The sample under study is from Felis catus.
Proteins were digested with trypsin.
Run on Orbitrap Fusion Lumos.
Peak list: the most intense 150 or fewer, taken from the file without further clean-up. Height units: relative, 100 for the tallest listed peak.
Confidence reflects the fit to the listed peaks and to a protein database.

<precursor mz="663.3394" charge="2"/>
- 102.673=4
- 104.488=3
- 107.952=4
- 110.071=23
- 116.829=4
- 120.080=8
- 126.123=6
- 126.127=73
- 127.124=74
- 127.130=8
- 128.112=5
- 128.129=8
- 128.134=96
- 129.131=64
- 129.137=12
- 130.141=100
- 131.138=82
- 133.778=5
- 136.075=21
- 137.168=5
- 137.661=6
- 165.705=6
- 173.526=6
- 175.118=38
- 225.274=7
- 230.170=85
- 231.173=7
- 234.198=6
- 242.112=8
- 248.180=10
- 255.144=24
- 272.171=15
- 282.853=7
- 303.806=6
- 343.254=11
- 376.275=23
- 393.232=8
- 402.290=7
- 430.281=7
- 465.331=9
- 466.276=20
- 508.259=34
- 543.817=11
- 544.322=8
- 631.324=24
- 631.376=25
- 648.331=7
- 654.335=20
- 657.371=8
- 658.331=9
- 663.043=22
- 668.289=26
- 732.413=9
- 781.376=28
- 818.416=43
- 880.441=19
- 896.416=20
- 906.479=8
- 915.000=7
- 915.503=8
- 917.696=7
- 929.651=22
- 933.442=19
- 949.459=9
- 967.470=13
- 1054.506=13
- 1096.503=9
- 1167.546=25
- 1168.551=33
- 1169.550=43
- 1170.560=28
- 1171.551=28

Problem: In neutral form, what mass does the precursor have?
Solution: Mass (neutral) 1324.664 Da, computed as (m/z − 1.00728) × 2.

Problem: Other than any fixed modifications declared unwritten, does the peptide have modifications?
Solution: Yes. To report: a TMT 6/10/11-plex tag on the N-terminus and carbamidomethylation on C3.

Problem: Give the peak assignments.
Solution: y1 (175.118), y2 (272.171), y7 (818.416), y8 (933.442), b1 (393.232), b2 (508.259), b3 (668.289), b4 (781.376), b5 (880.441), b6 (967.470), b7 (1054.506), y2-NH3 (255.144), b6-H2O (949.459), p-H2O++ (654.335), Y immonium (136.075), whole tag (230.170), reporter (126.123), reporter (126.127), reporter (127.124), reporter (127.130), reporter (128.129), reporter (128.134), reporter (129.131), reporter (129.137), reporter (130.141), reporter (131.138), whole tag 13C (231.173)

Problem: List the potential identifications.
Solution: [TMT6plex]-YDC[Carbamidomethyl]IVSSPR
Assignment confidence: 99%

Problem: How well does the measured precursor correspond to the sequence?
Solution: The calculated m/z comes out at 663.3397, for an error of -0.4 ppm.

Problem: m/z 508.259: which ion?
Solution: Identity of m/z 508.259: b2 - the first 2 residues (YD), charge 1+.